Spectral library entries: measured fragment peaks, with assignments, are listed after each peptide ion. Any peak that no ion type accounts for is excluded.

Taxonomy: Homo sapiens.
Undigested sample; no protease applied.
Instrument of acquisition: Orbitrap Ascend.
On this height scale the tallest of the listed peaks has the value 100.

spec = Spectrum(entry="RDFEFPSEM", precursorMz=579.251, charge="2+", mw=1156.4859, mz_array=[120.081, 150.059, 261.091, 463.186, 548.247, 667.322, 695.315, 792.378, 851.406, 861.395, 879.406, 980.449, 1008.446], intensity_array=[28, 17, 23, 16, 33, 32, 100, 8, 8, 25, 19, 12, 42], label=["F immonium", "y1", "y2-H2O", "y4", "b4", "a5", "b5", "b6", "a7", "b7-H2O", "b7", "a8", "b8"])
P(correct): 99%

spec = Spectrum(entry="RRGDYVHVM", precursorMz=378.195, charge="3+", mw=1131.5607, mz_array=[110.071, 136.076, 150.058, 313.209, 485.258, 648.321, 719.395, 747.389], intensity_array=[47, 10, 5, 4, 100, 37, 30, 27], label=["H immonium", "Y immonium", "y1", "b2", "b4", "b5", "a6", "b6"])
P(correct): 98%

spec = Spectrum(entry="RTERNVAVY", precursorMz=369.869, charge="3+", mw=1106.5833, mz_array=[136.076, 182.081, 272.154, 281.148, 329.175, 387.195, 728.416, 756.410, 799.455, 827.449, 898.522, 926.516], intensity_array=[31, 23, 2, 2, 7, 2, 9, 14, 35, 94, 100, 71], label=["Y immonium", "y1", "b4²⁺", "y2", "b5²⁺", "b3", "a6", "b6", "a7", "b7", "a8", "b8"])
P(correct): 99%